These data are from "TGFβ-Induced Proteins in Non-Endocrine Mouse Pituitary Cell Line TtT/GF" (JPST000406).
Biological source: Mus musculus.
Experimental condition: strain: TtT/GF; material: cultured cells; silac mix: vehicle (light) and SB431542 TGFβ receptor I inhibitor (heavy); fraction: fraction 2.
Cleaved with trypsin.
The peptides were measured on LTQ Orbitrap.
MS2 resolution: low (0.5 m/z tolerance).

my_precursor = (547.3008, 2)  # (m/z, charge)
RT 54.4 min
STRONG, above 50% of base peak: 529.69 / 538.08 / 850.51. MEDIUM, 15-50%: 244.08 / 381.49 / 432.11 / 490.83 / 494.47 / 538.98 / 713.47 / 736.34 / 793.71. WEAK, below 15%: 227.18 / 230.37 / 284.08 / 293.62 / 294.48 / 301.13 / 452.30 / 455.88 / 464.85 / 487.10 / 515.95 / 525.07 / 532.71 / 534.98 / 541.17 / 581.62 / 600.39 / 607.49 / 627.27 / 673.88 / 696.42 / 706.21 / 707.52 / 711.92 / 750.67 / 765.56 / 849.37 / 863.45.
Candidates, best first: {"DQGGELLSLR(+6)": "99%"}
PTMs: a heavy SILAC label on R10
Calculated mass: 1092.5871 Da
Error: -0.0 ppm
Matched intensity: 59%
Backbone bonds with an ion: 7 of 9
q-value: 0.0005
Order not shown by the fragments: D1-Q2, L9-R10
Fragment ions: parent-H2O^2 at 538.08, y8 at 850.51, y3 at 381.49, y4 at 494.47, b2 at 244.08, b7 at 713.47, y6 at 736.34, y7 at 793.71, y5 at 607.49, b2-NH3 at 227.18, b7-NH3 at 696.42, b3 at 301.13, y2 at 294.48, b5 at 487.10, b6 at 600.39, b3-NH3 at 284.08